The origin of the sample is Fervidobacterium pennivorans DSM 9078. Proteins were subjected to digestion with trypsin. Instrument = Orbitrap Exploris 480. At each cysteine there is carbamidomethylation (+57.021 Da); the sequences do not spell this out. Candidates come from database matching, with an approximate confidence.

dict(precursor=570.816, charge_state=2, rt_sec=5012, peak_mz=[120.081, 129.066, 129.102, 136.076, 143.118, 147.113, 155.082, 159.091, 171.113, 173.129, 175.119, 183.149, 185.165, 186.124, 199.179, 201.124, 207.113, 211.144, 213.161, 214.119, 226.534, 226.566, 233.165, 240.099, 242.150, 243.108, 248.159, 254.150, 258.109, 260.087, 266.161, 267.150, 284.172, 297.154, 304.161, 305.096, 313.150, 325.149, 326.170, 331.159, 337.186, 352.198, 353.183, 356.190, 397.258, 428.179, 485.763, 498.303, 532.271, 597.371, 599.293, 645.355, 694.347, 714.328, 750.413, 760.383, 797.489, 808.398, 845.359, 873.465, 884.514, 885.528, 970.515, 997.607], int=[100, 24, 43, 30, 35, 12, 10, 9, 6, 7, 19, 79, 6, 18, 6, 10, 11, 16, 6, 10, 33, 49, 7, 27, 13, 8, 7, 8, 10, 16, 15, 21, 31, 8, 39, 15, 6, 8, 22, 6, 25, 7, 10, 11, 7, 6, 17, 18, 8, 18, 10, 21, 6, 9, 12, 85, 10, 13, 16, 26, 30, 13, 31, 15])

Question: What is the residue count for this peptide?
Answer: 10 amino acid residues.

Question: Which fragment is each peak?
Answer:
175.119 → y1+ +R
304.161 → y2+ +E
532.271 → y4+ +LD
645.355 → y5+ +L
760.383 → y6+ +D
873.465 → y7+ +I
970.515 → y8+ +P
485.763 → y8++
171.113 → b2+ +GL
143.118 → a2+
326.170 → PID internal

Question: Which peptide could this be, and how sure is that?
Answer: {"GLPIDLLDER": "90%", "GLPLDLLDER": "10%"}